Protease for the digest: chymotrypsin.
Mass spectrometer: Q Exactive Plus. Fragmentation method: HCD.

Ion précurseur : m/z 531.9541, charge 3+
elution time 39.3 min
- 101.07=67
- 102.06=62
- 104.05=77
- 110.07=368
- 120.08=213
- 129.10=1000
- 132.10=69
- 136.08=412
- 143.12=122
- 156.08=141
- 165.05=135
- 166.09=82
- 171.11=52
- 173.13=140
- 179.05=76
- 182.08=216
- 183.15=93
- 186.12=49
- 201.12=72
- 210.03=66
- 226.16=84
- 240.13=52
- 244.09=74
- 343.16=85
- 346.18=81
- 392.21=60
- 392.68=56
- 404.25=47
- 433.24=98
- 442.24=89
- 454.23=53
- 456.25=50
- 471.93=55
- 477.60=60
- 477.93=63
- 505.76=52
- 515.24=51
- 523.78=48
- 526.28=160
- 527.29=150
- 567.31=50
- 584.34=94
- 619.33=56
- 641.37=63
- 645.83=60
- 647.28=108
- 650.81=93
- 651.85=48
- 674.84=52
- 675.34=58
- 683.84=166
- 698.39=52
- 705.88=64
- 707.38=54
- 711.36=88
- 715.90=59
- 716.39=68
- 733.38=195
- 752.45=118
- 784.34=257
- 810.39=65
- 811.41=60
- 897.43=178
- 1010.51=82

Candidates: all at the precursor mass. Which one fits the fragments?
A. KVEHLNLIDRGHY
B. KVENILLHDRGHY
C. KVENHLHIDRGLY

Candidate B, KVENILLHDRGHY. Tally of matched b and y ions: 5 for A, 11 for B and 4 for C.

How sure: confident, 99%
Labelled peaks:
mz,ion
182.08,y(1)
647.28,y(5)
784.34,y(6)
392.68,y(6)++
897.43,y(7)
1010.51,y(8)
505.76,y(8)++
619.33,y(10)++
683.84,y(11)++
733.38,y(12)++
584.34,b(5)
515.24,y(4)-NH3
674.84,y(11)-H2O++
675.34,y(11)-NH3++
454.23,b(4)-NH3
567.31,b(5)-NH3
698.39,b(12)-NH3++
526.28,parent-NH3+++
343.16,int(VEN)
456.25,int(VENI)
102.06,E immonium
110.07,H immonium
136.08,Y immonium